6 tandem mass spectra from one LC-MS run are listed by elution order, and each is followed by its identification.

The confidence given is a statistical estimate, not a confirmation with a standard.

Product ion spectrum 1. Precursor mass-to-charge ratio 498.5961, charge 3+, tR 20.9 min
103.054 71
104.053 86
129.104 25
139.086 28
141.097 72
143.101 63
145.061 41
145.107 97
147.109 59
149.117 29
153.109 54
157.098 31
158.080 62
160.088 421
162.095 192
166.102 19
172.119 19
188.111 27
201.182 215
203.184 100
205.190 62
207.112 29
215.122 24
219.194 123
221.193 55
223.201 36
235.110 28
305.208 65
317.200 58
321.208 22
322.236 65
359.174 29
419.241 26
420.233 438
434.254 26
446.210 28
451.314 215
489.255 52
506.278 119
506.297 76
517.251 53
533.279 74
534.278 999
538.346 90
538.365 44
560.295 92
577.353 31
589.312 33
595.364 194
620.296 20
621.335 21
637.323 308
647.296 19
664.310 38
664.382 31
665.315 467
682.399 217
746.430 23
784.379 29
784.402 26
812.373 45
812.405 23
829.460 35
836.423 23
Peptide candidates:
- (itraq8)-DNMFSGSK(itraq8) 0.99
Modifications: an iTRAQ 8-plex tag on the N-terminus and an iTRAQ 8-plex tag on K8 | Theoretical neutral mass: 1492.7805 Da | Precursor mass error: -9.4 ppm | Order not fixed by the main ion series: none
Peak assignments: 451.314 y_1, 538.346 y_2, 595.364 y_3, 682.399 y_4, 829.460 y_5, 420.233 b_1, 534.278 b_2, 665.315 b_3, 812.373 b_4, 577.353 y_3-H2O, 664.382 y_4-H2O, 517.251 b_2-NH3, 647.296 b_3-H2O, 506.278 a_2, 637.323 a_3, 145.061 internal-SG, 104.053 immonium M, 305.208 whole tag

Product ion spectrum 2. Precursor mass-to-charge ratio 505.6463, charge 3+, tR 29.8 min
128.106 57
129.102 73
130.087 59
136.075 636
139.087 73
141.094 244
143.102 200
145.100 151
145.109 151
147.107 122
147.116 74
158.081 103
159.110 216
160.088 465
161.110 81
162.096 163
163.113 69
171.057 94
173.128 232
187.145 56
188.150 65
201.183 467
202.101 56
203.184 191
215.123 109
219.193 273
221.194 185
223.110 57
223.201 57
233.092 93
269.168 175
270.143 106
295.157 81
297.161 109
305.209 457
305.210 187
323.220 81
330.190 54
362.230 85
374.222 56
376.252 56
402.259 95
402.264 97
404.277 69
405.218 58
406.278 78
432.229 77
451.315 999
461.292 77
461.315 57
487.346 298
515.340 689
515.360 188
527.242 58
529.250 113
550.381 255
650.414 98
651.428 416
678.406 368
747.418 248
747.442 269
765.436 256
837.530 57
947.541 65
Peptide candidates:
- (itraq8)-PLYSVTVK(itraq8) 0.99
Modifications: an iTRAQ 8-plex tag on the N-terminus and an iTRAQ 8-plex tag on K8 | Theoretical neutral mass: 1513.9329 Da | Precursor mass error: -10.5 ppm | Protein's organism: Mus musculus | Order not fixed by the main ion series: none
Peak assignments: 451.315 y_1, 550.381 y_2, 651.428 y_3, 837.530 y_5, 402.264 b_1, 515.340 b_2, 678.406 b_3, 765.436 b_4, 747.418 b_4-H2O, 947.541 b_6-H2O, 487.346 a_2, 650.414 a_3, 136.075 immonium Y, 305.209 whole tag

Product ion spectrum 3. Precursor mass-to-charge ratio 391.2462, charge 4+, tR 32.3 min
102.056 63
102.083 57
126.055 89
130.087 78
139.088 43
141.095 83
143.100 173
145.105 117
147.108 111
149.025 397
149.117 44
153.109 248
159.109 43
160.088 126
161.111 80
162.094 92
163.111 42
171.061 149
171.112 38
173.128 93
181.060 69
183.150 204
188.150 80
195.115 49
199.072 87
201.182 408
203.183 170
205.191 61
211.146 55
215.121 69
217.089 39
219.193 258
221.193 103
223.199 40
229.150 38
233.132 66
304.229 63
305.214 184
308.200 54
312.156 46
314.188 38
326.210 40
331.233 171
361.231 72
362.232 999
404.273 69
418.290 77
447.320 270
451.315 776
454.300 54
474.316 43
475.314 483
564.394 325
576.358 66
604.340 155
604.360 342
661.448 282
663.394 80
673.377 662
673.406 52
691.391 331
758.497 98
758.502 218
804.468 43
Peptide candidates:
- (itraq8)-GLESLPPLK(itraq8) 0.99
Modifications: an iTRAQ 8-plex tag on the N-terminus and an iTRAQ 8-plex tag on K9 | Theoretical neutral mass: 1560.9701 Da | Precursor mass error: -9.2 ppm | Protein's organism: Mus musculus | Order not fixed by the main ion series: none
Peak assignments: 451.315 y_1, 564.394 y_2, 661.448 y_3, 331.233 y_3++, 758.502 y_4, 362.232 b_1, 475.314 b_2, 604.360 b_3, 691.391 b_4, 804.468 b_5, 673.377 b_4-H2O, 447.320 a_2, 576.358 a_3, 663.394 a_4

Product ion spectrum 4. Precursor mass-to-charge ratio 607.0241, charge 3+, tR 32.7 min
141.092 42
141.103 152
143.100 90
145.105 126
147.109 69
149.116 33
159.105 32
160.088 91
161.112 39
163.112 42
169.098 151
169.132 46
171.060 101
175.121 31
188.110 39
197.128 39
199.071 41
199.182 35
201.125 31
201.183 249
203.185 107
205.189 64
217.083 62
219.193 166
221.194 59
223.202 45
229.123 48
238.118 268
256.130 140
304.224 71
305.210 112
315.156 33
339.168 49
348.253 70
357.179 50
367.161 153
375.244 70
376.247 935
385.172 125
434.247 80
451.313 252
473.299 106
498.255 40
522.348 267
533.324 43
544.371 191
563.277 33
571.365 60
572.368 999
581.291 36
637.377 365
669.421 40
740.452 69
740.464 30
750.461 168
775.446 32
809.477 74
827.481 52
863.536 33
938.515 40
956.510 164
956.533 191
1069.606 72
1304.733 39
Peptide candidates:
- (itraq8)-APVPASELLDAK(itraq8) 0.99
Modifications: an iTRAQ 8-plex tag on the N-terminus and an iTRAQ 8-plex tag on K12 | Theoretical neutral mass: 1818.0712 Da | Precursor mass error: -11.4 ppm | Protein's organism: Mus musculus | Order not fixed by the main ion series: none
Peak assignments: 451.313 y_1, 522.348 y_2, 637.377 y_3, 750.461 y_4, 863.536 y_5, 376.247 b_1, 473.299 b_2, 572.368 b_3, 669.421 b_4, 740.464 b_5, 827.481 b_6, 956.533 b_7, 1069.606 b_8, 809.477 b_6-H2O, 938.515 b_7-H2O, 348.253 a_1, 544.371 a_3, 169.132 internal-PV-CO, 197.128 internal-PV, 238.118 internal-PAS-H2O, 256.130 internal-PAS, 385.172 internal-PASE, 498.255 internal-PASEL, 581.291 internal-PVPASE, 305.210 whole tag

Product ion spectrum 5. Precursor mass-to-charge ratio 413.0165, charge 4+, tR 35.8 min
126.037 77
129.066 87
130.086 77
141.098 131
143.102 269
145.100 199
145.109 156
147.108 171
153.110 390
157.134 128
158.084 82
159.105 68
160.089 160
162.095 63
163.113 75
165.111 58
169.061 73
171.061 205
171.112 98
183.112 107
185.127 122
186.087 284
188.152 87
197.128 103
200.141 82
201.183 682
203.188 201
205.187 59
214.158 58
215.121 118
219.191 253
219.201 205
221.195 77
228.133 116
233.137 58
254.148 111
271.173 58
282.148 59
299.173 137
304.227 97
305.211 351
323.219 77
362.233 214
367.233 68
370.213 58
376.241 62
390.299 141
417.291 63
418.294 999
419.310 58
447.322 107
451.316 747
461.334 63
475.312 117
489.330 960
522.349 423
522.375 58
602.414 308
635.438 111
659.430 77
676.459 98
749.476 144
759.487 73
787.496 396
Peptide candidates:
- (itraq8)-LALGQINIAK(itraq8) 0.99
Modifications: an iTRAQ 8-plex tag on the N-terminus and an iTRAQ 8-plex tag on K10 | Theoretical neutral mass: 1648.0497 Da | Precursor mass error: -7.8 ppm | Protein's organism: Mus musculus | Order not fixed by the main ion series: none
Peak assignments: 451.316 y_1, 522.349 y_2, 635.438 y_3, 749.476 y_4, 418.294 b_1, 489.330 b_2, 602.414 b_3, 659.430 b_4, 787.496 b_5, 390.299 a_1, 461.334 a_2, 305.211 whole tag

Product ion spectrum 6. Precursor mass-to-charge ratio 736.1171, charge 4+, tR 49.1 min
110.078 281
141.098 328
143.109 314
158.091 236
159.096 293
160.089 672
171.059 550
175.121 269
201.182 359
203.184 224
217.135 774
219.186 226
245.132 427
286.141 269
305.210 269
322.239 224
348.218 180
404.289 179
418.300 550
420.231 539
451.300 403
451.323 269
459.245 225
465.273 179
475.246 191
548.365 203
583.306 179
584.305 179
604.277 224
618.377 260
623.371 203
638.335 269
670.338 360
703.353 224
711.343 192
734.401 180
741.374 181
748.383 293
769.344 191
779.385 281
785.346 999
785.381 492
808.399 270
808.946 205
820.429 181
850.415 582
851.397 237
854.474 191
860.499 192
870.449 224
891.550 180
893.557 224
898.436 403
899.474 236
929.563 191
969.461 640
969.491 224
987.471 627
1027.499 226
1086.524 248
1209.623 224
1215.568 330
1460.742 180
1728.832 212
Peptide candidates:
- (itraq8)-DYSDLAPFITEGLEVHFVEHYR 0.99
Modifications: an iTRAQ 8-plex tag on the N-terminus | Theoretical neutral mass: 2940.4601 Da | Precursor mass error: -7.1 ppm | Protein's organism: Mus musculus | Order not fixed by the main ion series: D1-Y2, D4-L5, P7-I9, T10-L13, E14-V15, H20-Y21
Peak assignments: 175.121 y_1, 475.246 y_3, 604.277 y_4, 703.353 y_5, 850.415 y_6, 987.471 y_7, 1215.568 y_9, 808.399 y_13++, 583.306 b_2, 670.338 b_3, 898.436 b_5, 969.491 b_6, 158.091 y_1-NH3, 969.461 y_7-H2O, 870.449 a_5, 305.210 whole tag

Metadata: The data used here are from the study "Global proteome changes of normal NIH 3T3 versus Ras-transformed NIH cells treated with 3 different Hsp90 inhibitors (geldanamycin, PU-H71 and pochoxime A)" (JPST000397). Species of origin: Mus musculus. An isogenic pair of normal and Ras-transformed NIH-3T3 mouse fibroblasts was used to test how three chemically different Hsp90 inhibitors (geldanamycin, PU-H71, pochoxime A) change the proteome, and whether transformed cells are more sensitive. Cells were treated at IC25 doses or with DMSO for 24 h, and the eight conditions were multiplexed with iTRAQ 8-plex in three biological experiments, each fractionated before LC-MS/MS. Experimental condition: material: cultured fibroblast cells; time: 24 h treatment; medium: DMEM with 10% fetal bovine serum; mixed in run: normal NIH-3T3 and Ras-transformed NIH-3T3 cells treated with vehicle (DMSO), geldanamycin, PU-H71 or pochoxime A. The protease used was trypsin. What were the spectra measured on? TripleTOF 5600.